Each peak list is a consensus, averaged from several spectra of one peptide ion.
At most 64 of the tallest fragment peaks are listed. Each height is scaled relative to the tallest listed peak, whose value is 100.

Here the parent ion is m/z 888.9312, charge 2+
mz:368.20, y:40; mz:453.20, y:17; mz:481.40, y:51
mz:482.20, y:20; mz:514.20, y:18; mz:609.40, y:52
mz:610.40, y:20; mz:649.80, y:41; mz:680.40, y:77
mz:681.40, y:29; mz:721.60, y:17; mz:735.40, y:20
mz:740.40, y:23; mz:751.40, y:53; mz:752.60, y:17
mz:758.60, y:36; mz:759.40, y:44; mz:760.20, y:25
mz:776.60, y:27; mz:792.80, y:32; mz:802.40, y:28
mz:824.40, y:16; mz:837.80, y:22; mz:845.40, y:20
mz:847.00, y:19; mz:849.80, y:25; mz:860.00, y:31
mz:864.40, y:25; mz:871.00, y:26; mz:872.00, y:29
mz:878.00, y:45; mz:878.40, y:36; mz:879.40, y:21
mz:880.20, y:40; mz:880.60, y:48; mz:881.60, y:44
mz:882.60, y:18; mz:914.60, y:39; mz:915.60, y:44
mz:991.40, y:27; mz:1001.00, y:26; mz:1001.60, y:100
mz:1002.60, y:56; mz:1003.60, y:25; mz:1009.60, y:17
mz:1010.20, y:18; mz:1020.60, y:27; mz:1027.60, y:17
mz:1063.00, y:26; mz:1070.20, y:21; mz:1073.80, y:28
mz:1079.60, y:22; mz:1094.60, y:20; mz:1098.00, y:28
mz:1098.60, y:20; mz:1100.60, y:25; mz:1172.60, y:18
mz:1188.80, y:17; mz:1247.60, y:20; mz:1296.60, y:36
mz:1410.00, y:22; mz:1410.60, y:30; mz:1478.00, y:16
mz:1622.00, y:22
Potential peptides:
1. NWSDSSVSYAAGALIVH (near certain)
Mods: none | Elemental formula: C79H117N21O26 | Residues whose order the peaks leave open: N1-S6, G12-A13, I15-H17
What each peak is:
m/z 368.20: y3
m/z 481.40: y4
m/z 482.20: y4+i
m/z 609.40: y6
m/z 610.40: y6+i
m/z 680.40: y7
m/z 681.40: y7+i
m/z 751.40: y8
m/z 752.60: y8+i
m/z 759.40: b7-NH3
m/z 845.40: b8-H2O
m/z 880.20: prec-H2O^2
m/z 914.60: y9
m/z 1001.60: y10
m/z 1002.60: y10+i
m/z 1100.60: y11
m/z 1296.60: b13

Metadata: Species: Danio rerio. Fragmentation | CID. Low-resolution MS/MS; allow 0.5 m/z on fragment masses.